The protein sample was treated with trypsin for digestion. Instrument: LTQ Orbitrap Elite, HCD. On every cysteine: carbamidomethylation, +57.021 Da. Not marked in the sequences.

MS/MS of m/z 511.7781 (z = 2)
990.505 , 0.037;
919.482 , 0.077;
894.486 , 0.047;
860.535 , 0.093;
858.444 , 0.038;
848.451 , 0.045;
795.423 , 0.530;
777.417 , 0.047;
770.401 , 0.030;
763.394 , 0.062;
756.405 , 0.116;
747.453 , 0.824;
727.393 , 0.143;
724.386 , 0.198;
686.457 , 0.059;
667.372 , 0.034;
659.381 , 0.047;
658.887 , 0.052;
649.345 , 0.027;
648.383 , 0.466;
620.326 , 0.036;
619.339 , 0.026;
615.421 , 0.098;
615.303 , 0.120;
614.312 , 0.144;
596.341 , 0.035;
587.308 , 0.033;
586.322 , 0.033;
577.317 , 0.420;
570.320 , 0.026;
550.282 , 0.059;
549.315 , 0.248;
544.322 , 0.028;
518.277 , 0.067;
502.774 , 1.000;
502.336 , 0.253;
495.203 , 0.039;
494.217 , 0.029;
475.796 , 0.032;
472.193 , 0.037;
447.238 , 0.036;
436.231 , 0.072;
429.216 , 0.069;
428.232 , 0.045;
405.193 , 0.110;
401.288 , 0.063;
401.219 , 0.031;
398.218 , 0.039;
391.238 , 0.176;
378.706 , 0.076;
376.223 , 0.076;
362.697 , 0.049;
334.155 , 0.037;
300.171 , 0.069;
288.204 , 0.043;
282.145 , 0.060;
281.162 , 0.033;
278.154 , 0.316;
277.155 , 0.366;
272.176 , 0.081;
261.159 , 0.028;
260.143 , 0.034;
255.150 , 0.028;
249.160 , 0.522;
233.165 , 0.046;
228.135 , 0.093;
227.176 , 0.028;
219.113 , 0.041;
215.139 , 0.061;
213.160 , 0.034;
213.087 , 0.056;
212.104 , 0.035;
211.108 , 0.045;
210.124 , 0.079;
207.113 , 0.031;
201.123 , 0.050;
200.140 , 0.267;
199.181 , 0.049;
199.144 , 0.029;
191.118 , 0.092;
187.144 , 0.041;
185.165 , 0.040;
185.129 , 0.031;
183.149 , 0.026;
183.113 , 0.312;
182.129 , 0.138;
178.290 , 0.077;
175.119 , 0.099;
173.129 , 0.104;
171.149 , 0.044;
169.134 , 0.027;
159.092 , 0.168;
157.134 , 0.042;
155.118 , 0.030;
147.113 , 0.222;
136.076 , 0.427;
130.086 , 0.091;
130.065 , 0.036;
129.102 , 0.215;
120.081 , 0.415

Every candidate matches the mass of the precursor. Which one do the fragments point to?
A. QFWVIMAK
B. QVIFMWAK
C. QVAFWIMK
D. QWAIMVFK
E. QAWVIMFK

C, i.e. QVAFWIMK.

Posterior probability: 0.99
Marked peaks: {"147.113": "y1 +K", "278.154": "y2 +M", "391.238": "y3 +I", "577.317": "y4 +W", "724.386": "y5 +F", "362.697": "y5^2", "795.423": "y6 +A", "398.218": "y6^2", "894.486": "y7 +V", "228.135": "b2 +QV", "129.102": "y1-H2O", "130.086": "y1-NH3", "260.143": "y2-H2O", "210.124": "b2-H2O", "211.108": "b2-NH3", "281.162": "b3-H2O", "282.145": "b3-NH3", "428.232": "b4-H2O", "429.216": "b4-NH3", "614.312": "b5-H2O", "727.393": "b6-H2O", "200.140": "a2", "502.774": "precursor-H2O^2", "191.118": "int(AF-CO)", "219.113": "int(AF)", "272.176": "int(WI-CO)", "300.171": "int(WI)", "334.155": "int(FW)", "405.193": "int(AFW)", "447.238": "int(FWI)", "518.277": "int(AFWI)", "120.081": "Imm-F", "159.092": "Imm-W"}